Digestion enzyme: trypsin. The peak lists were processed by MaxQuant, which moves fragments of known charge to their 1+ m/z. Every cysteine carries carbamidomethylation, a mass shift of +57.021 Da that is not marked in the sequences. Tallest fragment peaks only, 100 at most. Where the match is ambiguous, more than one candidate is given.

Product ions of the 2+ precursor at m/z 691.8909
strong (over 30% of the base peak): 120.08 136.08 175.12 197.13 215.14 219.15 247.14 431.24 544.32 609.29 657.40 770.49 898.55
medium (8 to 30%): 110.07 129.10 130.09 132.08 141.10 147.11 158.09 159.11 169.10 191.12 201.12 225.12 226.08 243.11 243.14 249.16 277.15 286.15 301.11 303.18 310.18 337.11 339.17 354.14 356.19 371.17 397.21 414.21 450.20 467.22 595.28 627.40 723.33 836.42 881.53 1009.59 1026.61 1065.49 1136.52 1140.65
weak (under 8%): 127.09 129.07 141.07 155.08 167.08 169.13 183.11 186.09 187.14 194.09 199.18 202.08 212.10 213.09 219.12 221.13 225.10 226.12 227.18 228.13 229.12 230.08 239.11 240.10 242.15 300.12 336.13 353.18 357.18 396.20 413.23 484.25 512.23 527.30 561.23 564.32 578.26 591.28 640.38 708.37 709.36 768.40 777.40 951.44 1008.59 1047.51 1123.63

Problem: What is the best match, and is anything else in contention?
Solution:
1. ELNQQLLLQQR (confident)

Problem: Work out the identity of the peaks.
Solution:
175.12,y1
303.18,y2
431.24,y3
544.32,y4
657.40,y5
770.49,y6
898.55,y7
1026.61,y8
1140.65,y9
243.14,b2
357.18,b3
158.09,y1-NH3
286.15,y2-NH3
413.23,y3-H2O
414.21,y3-NH3
527.30,y4-NH3
640.38,y5-NH3
881.53,y7-NH3
1009.59,y8-NH3
1123.63,y9-NH3
225.12,b2-H2O
339.17,b3-H2O
467.22,b4-H2O
595.28,b5-H2O
708.37,b6-H2O
215.14,a2
356.19,int(LNQ)
371.17,int(NQQ)
484.25,int(LNQQ)

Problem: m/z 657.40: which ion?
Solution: m/z 657.40 = y5; the last 5 residues (LLQQR), charge 1+.

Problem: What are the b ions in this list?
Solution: b2 and b3.

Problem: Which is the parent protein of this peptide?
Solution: SFRICE_006776 (SFRICE_006776, A0A2H1W7B9, Spodoptera frugiperda), residues 510 to 520; number of other genes with the same peptide: 1.